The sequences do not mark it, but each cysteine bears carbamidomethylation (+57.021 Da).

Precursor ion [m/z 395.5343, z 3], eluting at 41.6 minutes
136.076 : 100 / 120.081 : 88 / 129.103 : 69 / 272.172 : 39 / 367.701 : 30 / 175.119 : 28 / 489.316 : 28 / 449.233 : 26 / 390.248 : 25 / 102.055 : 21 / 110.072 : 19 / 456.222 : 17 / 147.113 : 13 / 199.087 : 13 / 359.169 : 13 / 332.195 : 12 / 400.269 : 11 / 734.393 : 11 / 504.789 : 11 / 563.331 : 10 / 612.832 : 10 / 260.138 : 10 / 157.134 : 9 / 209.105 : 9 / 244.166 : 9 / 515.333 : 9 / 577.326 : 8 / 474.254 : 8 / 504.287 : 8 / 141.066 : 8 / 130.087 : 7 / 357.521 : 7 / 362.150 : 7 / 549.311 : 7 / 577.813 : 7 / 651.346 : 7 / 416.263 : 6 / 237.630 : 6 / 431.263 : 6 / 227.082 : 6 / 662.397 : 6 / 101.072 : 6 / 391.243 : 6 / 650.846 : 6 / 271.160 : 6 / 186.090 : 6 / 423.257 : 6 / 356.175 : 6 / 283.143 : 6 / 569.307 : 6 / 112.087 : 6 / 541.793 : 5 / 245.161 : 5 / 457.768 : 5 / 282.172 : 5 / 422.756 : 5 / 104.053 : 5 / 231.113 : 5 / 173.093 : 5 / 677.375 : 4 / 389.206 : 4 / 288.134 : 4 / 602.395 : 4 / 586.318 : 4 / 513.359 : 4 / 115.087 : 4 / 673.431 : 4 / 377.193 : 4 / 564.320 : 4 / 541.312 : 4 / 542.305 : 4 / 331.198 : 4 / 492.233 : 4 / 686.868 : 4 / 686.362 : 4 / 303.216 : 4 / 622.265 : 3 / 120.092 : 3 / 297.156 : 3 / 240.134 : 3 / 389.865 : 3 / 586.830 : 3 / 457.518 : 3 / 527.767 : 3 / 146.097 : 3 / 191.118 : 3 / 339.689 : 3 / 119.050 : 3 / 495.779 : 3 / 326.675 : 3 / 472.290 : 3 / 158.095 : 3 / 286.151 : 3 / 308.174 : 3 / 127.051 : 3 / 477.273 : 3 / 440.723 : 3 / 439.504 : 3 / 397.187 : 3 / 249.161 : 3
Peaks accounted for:
| m/z | ion |
|---|---|
| 175.119 | y1 |
| 272.172 | y2 |
| 400.269 | y3 |
| 563.331 | y4 |
| 282.172 | y4(2+) |
| 677.375 | y5 |
| 734.393 | y6 |
| 367.701 | y6(2+) |
| 449.233 | y7(2+) |
| 141.066 | b2 |
| 288.134 | b3 |
| 622.265 | b6 |
| 158.095 | y1-NH3 |
| 440.723 | y7-NH3(2+) |
| 260.138 | a3 |
| 112.087 | imm. R-NH3 |
| 120.081 | imm. F |
| 136.076 | imm. Y |
Peptide candidates:
1. GT[Dehydrated]FYGNYKPR, 85%
Formula: C56H77N15O14; Theoretical neutral mass: 1183.5774 Da; Precursor error: +3.1 ppm; Share of listed intensity explained: 39%; Bond coverage: 8 of 9; Order taken from the database: G1-T2

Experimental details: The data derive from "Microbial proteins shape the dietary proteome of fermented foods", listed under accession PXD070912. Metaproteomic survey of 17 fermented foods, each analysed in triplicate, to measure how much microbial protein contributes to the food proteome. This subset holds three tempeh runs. Recorded for this sample: material: tempeh; extract: SDS lysate, S-Trap tryptic peptides. Protease for the digest: trypsin. Instrument: Orbitrap Exploris 480 (fragmentation by HCD).